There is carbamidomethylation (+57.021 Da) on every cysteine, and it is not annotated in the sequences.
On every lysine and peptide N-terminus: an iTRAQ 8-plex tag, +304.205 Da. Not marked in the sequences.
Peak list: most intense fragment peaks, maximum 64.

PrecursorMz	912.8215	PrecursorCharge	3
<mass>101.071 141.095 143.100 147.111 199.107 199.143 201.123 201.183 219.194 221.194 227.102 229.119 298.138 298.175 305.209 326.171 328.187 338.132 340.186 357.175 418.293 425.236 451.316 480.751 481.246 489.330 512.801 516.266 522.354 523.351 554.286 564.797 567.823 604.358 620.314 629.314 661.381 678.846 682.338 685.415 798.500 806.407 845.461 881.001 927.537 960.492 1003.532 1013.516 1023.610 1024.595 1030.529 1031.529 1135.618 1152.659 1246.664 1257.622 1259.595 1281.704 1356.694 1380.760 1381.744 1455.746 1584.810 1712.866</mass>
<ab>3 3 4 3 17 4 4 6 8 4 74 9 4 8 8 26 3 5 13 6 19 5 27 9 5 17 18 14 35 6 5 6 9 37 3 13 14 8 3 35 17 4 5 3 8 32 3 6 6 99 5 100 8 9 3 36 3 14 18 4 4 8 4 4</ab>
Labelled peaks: 451.32 y1+ | 522.35 y2+ | 685.42 y3+ | 798.50 y4+ | 927.54 y5+ | 1024.60 y6+ | 512.80 y6++ | 1152.66 y7+ | 1281.70 y8+ | 1380.76 y9+ | 418.29 b1+ | 489.33 b2+ | 604.36 b3+ | 661.38 b4+ | 845.46 b6+ | 960.49 b7+ | 1031.53 b8+ | 1257.62 b10+ | 1356.69 b11+ | 1455.75 b12+ | 1584.81 b13+ | 1712.87 b14+ | 1135.62 y7-NH3+ | 567.82 y7-H2O++ | 1013.52 b8-H2O+ | 1003.53 a8+ | 199.11 int PE-CO | 199.14 int VV | 201.12 int EV-CO | 227.10 int PE | 229.12 int EV | 298.14 int APE | 326.17 int PEV | 328.19 int EVV | 340.19 int PEL | 357.18 int VEQ | 425.24 int PEVV | 682.34 int PEVVEQ | 101.07 imm. Q | 305.21 whole tag
Best hit: LAN(+0.98)GPSDAPEVVEQPELYAK (99%)
Calculated mass: 2735.4479 Da; Precursor mass error: -1.9 ppm; Share of listed intensity explained: 85%; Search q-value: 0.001; Neutral mass: 2735.443 Da

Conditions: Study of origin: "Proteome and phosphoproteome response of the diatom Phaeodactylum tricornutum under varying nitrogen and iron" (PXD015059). The sample was sourced from Phaeodactylum tricornutum. Experimental condition: material: cells. enzyme=trypsin. Mass spectrometer used: LTQ Orbitrap Velos.